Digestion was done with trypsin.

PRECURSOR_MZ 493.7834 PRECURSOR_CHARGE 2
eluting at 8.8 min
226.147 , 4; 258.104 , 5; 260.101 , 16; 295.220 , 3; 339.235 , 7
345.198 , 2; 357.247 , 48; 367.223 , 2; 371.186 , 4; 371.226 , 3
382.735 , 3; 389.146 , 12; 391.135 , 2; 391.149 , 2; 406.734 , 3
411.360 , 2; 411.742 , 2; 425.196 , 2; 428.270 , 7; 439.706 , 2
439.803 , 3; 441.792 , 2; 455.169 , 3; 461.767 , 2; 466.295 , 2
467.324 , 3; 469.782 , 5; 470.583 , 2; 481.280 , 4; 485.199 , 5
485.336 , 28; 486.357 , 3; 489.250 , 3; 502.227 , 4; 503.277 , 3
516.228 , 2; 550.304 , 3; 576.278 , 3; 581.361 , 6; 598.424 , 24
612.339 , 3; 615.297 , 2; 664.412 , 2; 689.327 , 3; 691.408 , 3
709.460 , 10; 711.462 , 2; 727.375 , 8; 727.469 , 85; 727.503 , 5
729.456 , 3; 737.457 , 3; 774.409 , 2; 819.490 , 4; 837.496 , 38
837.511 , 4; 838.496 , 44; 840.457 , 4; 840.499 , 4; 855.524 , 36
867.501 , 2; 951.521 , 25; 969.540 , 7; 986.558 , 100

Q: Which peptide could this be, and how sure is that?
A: MQELKPIK
Probability correct: 0.99

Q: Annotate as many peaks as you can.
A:
internal QE	258.10
b2	260.10
y3-H2O	339.24
y3	357.25
internal ELK	371.23
b3	389.15
y7++	428.27
b4-NH3	485.20
y4	485.34
b4	502.23
y5	598.42
y6-H2O	709.46
b6	727.38
y6	727.47
y7-H2O	837.51
y7-NH3	838.50
b7	840.46
y7	855.52
parent	986.56

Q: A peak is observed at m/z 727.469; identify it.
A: The peak at m/z 727.469 belongs to y6, i.e. the last 6 residues (ELKPIK), charge 1+.